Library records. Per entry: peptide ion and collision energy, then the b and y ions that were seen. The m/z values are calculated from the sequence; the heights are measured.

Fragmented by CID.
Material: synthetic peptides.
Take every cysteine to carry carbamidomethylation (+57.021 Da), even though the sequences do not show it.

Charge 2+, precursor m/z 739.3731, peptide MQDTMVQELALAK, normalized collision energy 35
218.150,"3.3" "y2"
260.106,"15.6" "b2"
331.234,"10.7" "y3"
375.133,"13.6" "b3"
402.271,"14.7" "y4"
436.266,"0.3" "y8^2"
476.181,"10.3" "b4"
515.355,"10.2" "y5"
552.310,"18.0" "y10^2"
607.221,"14.5" "b5"
609.824,"1.6" "y11^2"
644.398,"18.5" "y6"
673.853,"13.1" "y12^2"
706.290,"19.3" "b6"
772.456,"52.4" "y7"
834.348,"5.3" "b7"
871.525,"65.1" "y8"
963.391,"4.7" "b8"
1002.565,"33.1" "y9"
1076.475,"11.8" "b9"
1103.613,"47.1" "y10"
1147.512,"12.1" "b10"
1218.640,"100.0" "y11"
1260.596,"13.2" "b11"
1331.633,"11.8" "b12"
1346.698,"3.9" "y12"

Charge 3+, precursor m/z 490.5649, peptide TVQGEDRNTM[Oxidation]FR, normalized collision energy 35
175.119,"0.4" "y1"
201.123,"14.8" "b2"
235.115,"0.1" "y3^2"
285.639,"0.2" "y4^2"
322.187,"0.4" "y2"
329.182,"3.3" "b3"
342.660,"0.1" "y5^2"
386.203,"0.4" "b4"
393.691,"0.4" "b7^2"
420.711,"0.8" "y6^2"
450.712,"0.5" "b8^2"
469.223,"2.3" "y3"
501.236,"0.2" "b9^2"
515.246,"0.4" "b5"
542.746,"1.9" "y8^2"
571.256,"22.4" "y9^2"
574.754,"0.3" "b10^2"
630.273,"0.3" "b6"
635.286,"100.0" "y10^2"
648.288,"0.3" "b11^2"
684.313,"0.3" "y5"
684.820,"0.8" "y11^2"
786.374,"0.1" "b7"
840.414,"0.1" "y6"
900.417,"0.1" "b8"
955.441,"0.1" "y7"
1001.465,"0.1" "b9"
1084.484,"0.1" "y8"
1148.500,"0.1" "b10"

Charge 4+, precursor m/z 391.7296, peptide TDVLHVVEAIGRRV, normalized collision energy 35
118.086,"0.1" "y1"
144.101,"0.1" "y3^3"
217.082,"6.8" "b2"
224.482,"0.1" "y6^3"
244.159,"0.1" "y4^2"
267.496,"0.1" "y7^3"
274.187,"0.2" "y2"
283.650,"1.5" "b5^2"
300.519,"0.2" "y8^3"
300.701,"0.2" "y5^2"
316.150,"0.8" "b3"
333.184,"2.3" "b6^2"
333.542,"2.3" "y9^3"
336.219,"2.5" "y6^2"
379.228,"13.9" "y10^3"
382.719,"4.8" "b7^2"
400.741,"3.7" "y7^2"
416.923,"23.0" "y11^3"
429.234,"0.1" "b4"
430.288,"0.1" "y3"
447.240,"0.2" "b8^2"
449.945,"100.0" "y12^3"
450.275,"100.0" "y8^2"
482.759,"5.3" "b9^2"
487.310,"0.1" "y4"
488.288,"61.5" "y13^3"
499.809,"8.7" "y9^2"
539.301,"0.1" "b10^2"
566.293,"1.3" "b5"
568.338,"5.5" "y10^2"
600.394,"0.1" "y5"
624.880,"2.7" "y11^2"
665.362,"0.4" "b6"
671.431,"0.1" "y6"
674.415,"0.1" "y12^2"
723.912,"0.1" "b13^2"
764.430,"0.1" "b7"

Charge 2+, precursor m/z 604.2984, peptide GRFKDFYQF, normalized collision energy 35
214.130,"8.9" "b2"
245.150,"0.7" "b4^2"
294.145,"22.9" "y2"
302.664,"0.3" "b5^2"
361.198,"7.4" "b3"
376.198,"4.0" "b6^2"
457.208,"19.2" "y3"
457.730,"19.2" "b7^2"
489.293,"33.0" "b4"
521.759,"100.0" "b8^2"
575.788,"1.1" "y8^2"
604.277,"0.6" "y4"
604.320,"0.6" "b5"
719.304,"3.1" "y5"
751.389,"42.1" "b6"
847.398,"3.4" "y6"
914.452,"96.1" "b7"
994.467,"8.9" "y7"
1042.510,"6.3" "b8"